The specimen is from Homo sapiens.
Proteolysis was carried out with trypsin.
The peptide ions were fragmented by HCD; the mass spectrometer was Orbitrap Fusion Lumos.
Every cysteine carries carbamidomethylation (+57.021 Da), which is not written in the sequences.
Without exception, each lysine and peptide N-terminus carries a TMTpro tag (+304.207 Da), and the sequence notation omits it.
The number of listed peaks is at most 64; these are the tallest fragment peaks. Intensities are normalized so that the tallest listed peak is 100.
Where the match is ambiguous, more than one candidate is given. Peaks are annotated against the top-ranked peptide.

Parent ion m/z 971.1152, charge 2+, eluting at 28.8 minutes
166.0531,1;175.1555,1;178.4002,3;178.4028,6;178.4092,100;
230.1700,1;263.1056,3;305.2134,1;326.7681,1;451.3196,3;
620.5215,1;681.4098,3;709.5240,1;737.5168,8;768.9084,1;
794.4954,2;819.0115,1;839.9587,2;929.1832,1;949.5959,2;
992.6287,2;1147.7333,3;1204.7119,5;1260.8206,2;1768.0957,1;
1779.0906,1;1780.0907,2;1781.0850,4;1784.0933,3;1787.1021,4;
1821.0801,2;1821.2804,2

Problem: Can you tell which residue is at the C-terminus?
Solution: Lysine, i.e. K.

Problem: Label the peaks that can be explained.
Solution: y1 +K (451.3196); y3 +TE (681.4098); y4 +I (794.4954); y6 +VV (992.6287); y8 +PD (1204.7119); b1 +K (737.5168); b3 +PD (949.5959); b5 +VV (1147.7333); b6 +I (1260.8206); a1 (709.5240); tag ion (305.2134)

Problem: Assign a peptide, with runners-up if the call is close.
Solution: KPDVVITEK
Estimated probability: 99%

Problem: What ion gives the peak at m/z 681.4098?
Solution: m/z 681.4098: y3, the last 3 residues (TEK), charge 1+.